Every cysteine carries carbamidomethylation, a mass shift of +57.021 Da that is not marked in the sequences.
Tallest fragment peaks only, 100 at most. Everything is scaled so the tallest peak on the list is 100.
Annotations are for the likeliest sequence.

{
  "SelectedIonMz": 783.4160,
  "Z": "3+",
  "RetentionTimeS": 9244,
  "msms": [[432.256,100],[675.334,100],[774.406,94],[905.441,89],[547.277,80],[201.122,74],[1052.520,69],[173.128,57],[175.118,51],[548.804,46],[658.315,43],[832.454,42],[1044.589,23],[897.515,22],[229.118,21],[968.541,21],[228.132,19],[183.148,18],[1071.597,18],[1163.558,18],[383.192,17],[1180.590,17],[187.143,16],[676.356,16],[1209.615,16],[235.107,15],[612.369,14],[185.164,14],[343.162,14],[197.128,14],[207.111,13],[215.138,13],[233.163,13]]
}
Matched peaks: 175.12 [y1] | 432.26 [y4] | 547.28 [y5] | 675.33 [y6] | 774.41 [y7] | 905.44 [y8] | 1052.52 [y9] | 1180.59 [y10] | 201.12 [b2] | 658.32 [y6-NH3] | 1163.56 [y10-NH3] | 173.13 [a2] | 228.13 [int VQ] | 229.12 [int DL] | 343.16 [int VQN[+0.9840]] | 612.37 [int PSSKIV]
Best match: VTPSSKIVGDLAQFMVQN[+0.9840]GLSR (90%)
Modifications: deamidation on N18; Error: +2.4 ppm; Share of listed intensity explained: 72%; Cleavages seen: 9 of 21; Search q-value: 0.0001; Measured neutral mass: 2347.226 Da; Order taken from the database: V1-T2, P3-A12, G19-S21

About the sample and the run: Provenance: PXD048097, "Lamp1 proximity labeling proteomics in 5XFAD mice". Species: Mus musculus. Cleavage enzyme: trypsin. Measured on Q Exactive (HCD).